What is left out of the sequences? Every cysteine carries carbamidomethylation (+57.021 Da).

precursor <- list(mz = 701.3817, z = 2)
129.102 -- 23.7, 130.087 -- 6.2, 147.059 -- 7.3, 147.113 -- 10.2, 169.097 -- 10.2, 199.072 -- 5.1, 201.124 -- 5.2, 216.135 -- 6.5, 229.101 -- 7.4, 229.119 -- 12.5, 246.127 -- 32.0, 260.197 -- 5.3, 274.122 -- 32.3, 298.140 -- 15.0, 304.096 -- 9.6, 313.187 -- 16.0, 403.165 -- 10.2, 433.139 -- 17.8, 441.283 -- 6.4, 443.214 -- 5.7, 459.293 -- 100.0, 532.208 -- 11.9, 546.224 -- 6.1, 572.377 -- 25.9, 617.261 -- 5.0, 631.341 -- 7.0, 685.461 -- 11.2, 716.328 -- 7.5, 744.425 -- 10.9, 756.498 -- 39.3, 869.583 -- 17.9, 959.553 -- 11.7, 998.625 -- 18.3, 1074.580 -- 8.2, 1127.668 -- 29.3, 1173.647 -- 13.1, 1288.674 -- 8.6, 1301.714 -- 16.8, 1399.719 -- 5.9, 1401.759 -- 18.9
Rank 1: LDVDSKLNEQLK
Conf.: 99%
Modified residues: none | Elemental formula: C60H104N16O22 | Matched intensity: 24% | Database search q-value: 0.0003 | Protein match: ATP-dependent RNA helicase DDX54 (Ddx54, Q8K4L0) | Protein positions: 300-311 | Species: Mus musculus | Residues the ladder does not order: S5-K6, N8-Q10
Interpreted peaks: 129.10 y1-H2O; 130.09 y1-NH3; 147.11 y1; 201.12 a2; 229.12 b2; 260.20 y2; 443.21 b4; 631.34 y5; 744.43 y6; 959.55 y8; 1074.58 y9; 1173.65 y10; 1288.67 y11; 1401.76 p

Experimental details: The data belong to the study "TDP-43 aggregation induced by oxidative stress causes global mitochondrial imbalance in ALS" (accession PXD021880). The biological material was derived from Mus musculus. Tryptic digests of cells analysed on EASY-nLC 1000 coupled to Q Exactive HF, positive nanoESI, data-dependent top-20 HCD, MS1 120000 resolution, m/z 300-1800; searched with MaxQuant/Andromeda. The digestion used trypsin. The mass spectrometer used for acquisition was Q Exactive HF. Fragment peaks have been charge-reduced to 1+ wherever their charge could be determined.